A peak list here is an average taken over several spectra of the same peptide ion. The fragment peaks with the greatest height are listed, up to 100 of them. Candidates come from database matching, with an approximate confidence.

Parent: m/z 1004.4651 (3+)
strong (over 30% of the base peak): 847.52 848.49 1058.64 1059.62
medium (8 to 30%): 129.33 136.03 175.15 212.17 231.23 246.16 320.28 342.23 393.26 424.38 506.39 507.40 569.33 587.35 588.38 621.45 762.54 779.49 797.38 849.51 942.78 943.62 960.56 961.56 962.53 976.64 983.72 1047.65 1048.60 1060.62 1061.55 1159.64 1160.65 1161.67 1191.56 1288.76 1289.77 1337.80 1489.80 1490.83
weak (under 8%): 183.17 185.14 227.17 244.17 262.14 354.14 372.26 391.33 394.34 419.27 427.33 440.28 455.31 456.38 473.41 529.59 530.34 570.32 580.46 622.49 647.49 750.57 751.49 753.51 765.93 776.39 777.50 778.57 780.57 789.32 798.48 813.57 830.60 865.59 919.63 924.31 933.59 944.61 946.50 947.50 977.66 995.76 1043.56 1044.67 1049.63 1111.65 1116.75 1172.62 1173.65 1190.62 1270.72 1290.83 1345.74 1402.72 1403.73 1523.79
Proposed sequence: FSHTNPLYTEFNASNETPNPEDLFAR
Probability correct: 99%
Not ruled out: none close
Modifications: none
Calculated mass: 3010.3733 Da
Stretches of unproven order: F1-H3, P6-L7, T9-E10, N12-A13
Ions assigned: y1 (175.15), y2 (246.16), y3 (393.26), y4 (506.39), y5 (621.45), y6 (750.57), y7 (847.52), y7++ (424.38), y8 (961.56), y9 (1058.64), y10 (1159.64), y10++ (580.46), y11 (1288.76), y12 (1402.72), y13 (1489.80), b3 (372.26), b4 (473.41), b5 (587.35), b7 (797.38), b8 (960.56), b10 (1190.62), b11 (1337.80), b3-H2O (354.14), b4-H2O (455.31), b5-H2O (569.33), b7-H2O (779.49), b9-H2O (1043.56), b10-H2O (1172.62), b10-NH3 (1173.65), immonium Y (136.03), b5 iso1 (588.38), b7 iso1 (798.48), y8 iso1 (962.53), y9 iso1 (1059.62), y10 iso1 (1160.65)

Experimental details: Taxonomy: Zea mays. Fragment ions were generated by HCD. Fragment masses are of low resolution, good to about 0.5 m/z.